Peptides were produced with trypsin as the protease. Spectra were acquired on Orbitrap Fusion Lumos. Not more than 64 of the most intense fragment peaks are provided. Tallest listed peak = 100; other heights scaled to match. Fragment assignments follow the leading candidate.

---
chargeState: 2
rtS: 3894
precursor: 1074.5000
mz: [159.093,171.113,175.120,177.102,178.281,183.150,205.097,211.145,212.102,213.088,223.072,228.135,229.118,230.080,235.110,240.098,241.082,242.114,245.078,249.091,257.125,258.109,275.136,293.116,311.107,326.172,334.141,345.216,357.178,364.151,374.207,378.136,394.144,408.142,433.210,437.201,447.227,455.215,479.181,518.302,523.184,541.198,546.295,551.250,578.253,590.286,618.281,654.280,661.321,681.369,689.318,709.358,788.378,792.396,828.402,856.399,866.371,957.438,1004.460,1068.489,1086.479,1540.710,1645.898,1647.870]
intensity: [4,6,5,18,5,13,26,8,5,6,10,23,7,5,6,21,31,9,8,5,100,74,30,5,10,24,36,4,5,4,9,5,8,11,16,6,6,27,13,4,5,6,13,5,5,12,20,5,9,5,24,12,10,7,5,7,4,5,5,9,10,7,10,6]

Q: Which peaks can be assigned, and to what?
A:
275.136 y2
374.207 y3
205.097 b2
334.141 b3
433.210 b4
546.295 b5
709.358 b6
856.399 b7
957.438 b8
1086.479 b9
1540.710 b13
257.125 y2-H2O
258.109 y2-NH3
357.178 y3-NH3
792.396 b7-CH4SO
1068.489 b9-H2O
177.102 a2
518.302 a5
828.402 a7
326.172 internal PID
364.151 internal EYA
378.136 internal M(+15.99)TE
408.142 internal DEY
455.215 internal EPID
479.181 internal DEYA
541.198 internal YM(+15.99)TE
618.281 internal PIDEY
689.318 internal PIDEYA

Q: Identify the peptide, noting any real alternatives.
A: {"GFEVLYM(+15.99)TEPIDEYAVQQ": "very strong, 99%"}

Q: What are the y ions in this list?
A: y2 and y3.